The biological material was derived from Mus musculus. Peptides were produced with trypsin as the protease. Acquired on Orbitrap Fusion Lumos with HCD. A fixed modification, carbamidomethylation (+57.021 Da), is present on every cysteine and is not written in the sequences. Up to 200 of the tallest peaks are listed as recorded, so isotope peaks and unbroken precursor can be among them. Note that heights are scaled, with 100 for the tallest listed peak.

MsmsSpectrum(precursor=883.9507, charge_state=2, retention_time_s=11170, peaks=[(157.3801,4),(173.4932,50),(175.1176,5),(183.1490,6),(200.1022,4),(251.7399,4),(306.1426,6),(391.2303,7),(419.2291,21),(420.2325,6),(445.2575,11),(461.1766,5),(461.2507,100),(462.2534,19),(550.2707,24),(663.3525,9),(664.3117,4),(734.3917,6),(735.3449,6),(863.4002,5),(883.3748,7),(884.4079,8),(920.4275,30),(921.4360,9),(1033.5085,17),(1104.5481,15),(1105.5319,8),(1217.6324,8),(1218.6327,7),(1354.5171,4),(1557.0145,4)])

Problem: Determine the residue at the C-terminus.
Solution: R (arginine).

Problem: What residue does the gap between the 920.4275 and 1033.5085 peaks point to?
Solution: Peak-to-peak difference 113.0810; matches leucine or isoleucine (L/I), residue mass 113.0841.

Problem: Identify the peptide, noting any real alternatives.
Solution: (-17.03)-QPPLMLALGQASECLR (0.99)

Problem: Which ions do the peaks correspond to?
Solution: 920.4275 [y8], 550.2707 [b5], 419.2291 [b4], 1033.5085 [y9], 1104.5481 [y10], 663.3525 [b6], 921.4360 [y8 iso1], 1217.6324 [y11], 1218.6327 [y11 iso1], 735.3449 [y6], 734.3917 [b7], 420.2325 [b4 iso1], 306.1426 [b3], 175.1176 [y1], 863.4002 [y7], 664.3117 [y5], 200.1022 [int QA]